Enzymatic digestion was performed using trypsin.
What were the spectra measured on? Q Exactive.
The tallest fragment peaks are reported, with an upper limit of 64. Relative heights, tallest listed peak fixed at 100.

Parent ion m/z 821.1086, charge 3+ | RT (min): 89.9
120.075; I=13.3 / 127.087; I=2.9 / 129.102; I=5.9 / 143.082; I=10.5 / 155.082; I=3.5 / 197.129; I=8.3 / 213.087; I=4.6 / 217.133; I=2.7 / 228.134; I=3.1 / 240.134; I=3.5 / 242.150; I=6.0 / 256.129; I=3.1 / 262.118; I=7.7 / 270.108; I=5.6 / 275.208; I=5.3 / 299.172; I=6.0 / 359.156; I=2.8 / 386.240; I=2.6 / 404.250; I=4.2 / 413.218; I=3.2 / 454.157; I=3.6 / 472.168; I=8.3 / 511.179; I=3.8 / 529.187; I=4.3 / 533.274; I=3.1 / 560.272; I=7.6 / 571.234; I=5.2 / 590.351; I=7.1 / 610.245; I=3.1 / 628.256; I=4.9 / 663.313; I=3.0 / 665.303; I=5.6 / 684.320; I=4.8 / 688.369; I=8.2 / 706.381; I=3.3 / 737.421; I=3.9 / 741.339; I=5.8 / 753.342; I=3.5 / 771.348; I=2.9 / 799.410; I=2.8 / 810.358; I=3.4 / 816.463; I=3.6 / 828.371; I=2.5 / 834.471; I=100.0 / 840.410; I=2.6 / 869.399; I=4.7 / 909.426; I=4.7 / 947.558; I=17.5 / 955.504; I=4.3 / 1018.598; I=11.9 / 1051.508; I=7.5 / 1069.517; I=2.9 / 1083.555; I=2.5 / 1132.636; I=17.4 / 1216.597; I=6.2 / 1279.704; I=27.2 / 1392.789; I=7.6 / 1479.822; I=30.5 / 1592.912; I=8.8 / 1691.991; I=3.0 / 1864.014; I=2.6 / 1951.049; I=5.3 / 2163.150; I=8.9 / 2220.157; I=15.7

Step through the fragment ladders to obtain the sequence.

The precursor ion (m/z 821.1086, charge 3+) has a neutral mass of 2460.304 Da.

y ions: C-terminus first, starting mass water plus a proton (19.018):
y2 275.208: +256.190 = maybe K + K
y3 404.250: +129.042 = E
y5 590.351: +186.101 = a gap consistent with S + V
y6 737.421: +147.070 = F
y7 834.471: +97.050 = P
y8 947.558: +113.087 = L/I
y9 1018.598: +71.040 = A
y10 1132.636: +114.038 = N
y11 1279.704: +147.068 = F
y12 1392.789: +113.085 = L/I
y13 1479.822: +87.033 = S
y14 1592.912: +113.090 = L/I
y 1864.014: +271.102 = a gap of unknown composition
y 1951.049: +87.035 = S
y 2220.157: +269.108 = a gap of unknown composition
Between the last y ion and the whole peptide (MH+): 241.15 = a gap consistent with L/I + Q

The b ions, taken from the N-terminus, build up from a proton (1.007):
b2 143.082: +142.075 = maybe A + A
b3 242.150: +99.068 = V
b4 299.172: +57.022 = G
b 869.399: +570.227 = a gap of unknown composition
b 1069.517: +200.118 = a gap consistent with L/I + S, or T + V

Between the cleavages of b 299.172 and y 1951.049, by the precursor mass: 212.10 = a gap consistent with D + P

So far the sequence reads [142.075 Da]VG[212.10 Da]S[271.102 Da]LSLFNALPF[186.101 Da]E[256.190 Da], with masses in place of the unread parts. L = Leu or Ile.

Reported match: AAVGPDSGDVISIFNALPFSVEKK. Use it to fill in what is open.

142.075 Da is AA, whose residues add up to 142.074.
212.10 Da is PD, whose residues add up to 212.080.
271.102 Da is GDV, whose residues add up to 271.117.
186.101 Da is SV, whose residues add up to 186.100.
256.190 Da is KK, whose residues add up to 256.190.
Calculated mass 2460.290 Da; observed 2460.304 Da.

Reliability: high, 99%
Annotated peaks: {"127.087": "internal GP-28", "129.102": "y1-18", "143.082": "b2", "155.082": "internal GP", "213.087": "internal PD", "228.134": "internal AVG", "242.150": "b3", "262.118": "internal FN", "270.108": "internal GPD", "275.208": "y2", "299.172": "b4", "359.156": "internal SGDV", "386.240": "y3-18", "404.250": "y3", "472.168": "internal PDSGD", "560.272": "internal PFSVE", "571.234": "internal PDSGDV", "590.351": "y5", "688.369": "internal PFSVEK", "737.421": "y6", "816.463": "y7-18", "834.471": "y7", "869.399": "b10", "947.558": "y8", "1018.598": "y9", "1051.508": "b12-18", "1069.517": "b12", "1132.636": "y10", "1279.704": "y11", "1392.789": "y12", "1479.822": "y13", "1592.912": "y14", "1864.014": "y17", "1951.049": "y18", "2163.150": "y20", "2220.157": "y21"}